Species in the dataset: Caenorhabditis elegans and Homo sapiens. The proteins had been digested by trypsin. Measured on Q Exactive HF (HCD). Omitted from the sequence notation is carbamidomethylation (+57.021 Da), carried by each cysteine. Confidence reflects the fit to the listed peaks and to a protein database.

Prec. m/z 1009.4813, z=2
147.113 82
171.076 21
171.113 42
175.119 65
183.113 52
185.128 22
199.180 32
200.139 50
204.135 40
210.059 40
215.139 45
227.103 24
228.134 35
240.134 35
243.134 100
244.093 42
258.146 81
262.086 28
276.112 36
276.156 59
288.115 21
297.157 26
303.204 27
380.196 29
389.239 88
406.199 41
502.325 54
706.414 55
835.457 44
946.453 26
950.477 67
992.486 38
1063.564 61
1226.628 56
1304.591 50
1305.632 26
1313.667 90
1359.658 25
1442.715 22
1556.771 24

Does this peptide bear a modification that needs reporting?
Yes, record oxidation on M5.

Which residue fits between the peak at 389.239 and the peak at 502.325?
Taking the difference yields 113.086, in agreement with leucine or isoleucine (L/I), residue mass 113.084.

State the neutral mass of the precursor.
(m/z − 1.00728) × 2 = 2016.948 Da.

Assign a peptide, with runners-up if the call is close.
LGGSM[+15.9949]NESYLDEGFLLEK (near certain, 99%)

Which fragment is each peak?
243.13 internal-LE, 1313.67 y11, 389.24 y3, 147.11 y1, 258.15 y2-18, 950.48 y8, 1063.56 y9, 276.16 y2, 1226.63 y10, 706.41 y6, 502.33 y4, 200.14 a3, 215.14 internal-LE-28, 835.46 y7, 244.09 internal-NE, 171.11 b2, 228.13 b3, 262.09 internal-M[+15.9949]N, 297.16 b4-18, 1556.77 y13, 1442.72 y12

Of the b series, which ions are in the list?
b2 and b3.

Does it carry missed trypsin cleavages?
Zero missed sites.

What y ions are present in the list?
y1, y2, y3, y4, y6, y7, y8, y9, y10, y11, y12 and y13.